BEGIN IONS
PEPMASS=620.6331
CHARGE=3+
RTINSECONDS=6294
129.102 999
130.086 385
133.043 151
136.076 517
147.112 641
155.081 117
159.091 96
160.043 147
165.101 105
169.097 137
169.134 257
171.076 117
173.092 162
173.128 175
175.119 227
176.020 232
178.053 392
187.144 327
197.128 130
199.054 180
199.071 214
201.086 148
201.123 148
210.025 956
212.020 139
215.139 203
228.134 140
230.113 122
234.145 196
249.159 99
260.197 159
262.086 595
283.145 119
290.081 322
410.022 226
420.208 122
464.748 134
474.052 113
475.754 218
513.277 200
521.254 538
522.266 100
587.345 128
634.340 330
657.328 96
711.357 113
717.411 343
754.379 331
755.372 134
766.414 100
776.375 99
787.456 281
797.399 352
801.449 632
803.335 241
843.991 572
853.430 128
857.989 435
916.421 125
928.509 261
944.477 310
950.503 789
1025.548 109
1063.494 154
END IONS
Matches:
  MKEGQNDIFYITGESK: secure
Calculated monoisotopic mass: 1858.8771 Da
Error: +0.2 ppm
Intensity explained: 30%
Backbone bonds with an ion: 8 of 15
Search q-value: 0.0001
Peak identities:
y1 +K	147.112
y2 +S	234.145
y4 +GE	420.208
y5 +T	521.254
y6 +I	634.340
y7 +Y	797.399
y8 +F	944.477
b7	803.335
b8 +I	916.421
b9 +F	1063.494
y1-18	129.102
y1-17	130.086
y3-18^2	173.092
imm. Y	136.076

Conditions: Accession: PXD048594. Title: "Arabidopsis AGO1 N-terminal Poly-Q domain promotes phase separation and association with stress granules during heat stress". Species: Arabidopsis thaliana. Recorded for this sample: material: seedlings, GFP immunoprecipitate. The proteins had been digested by trypsin. Data were collected on Q Exactive Plus.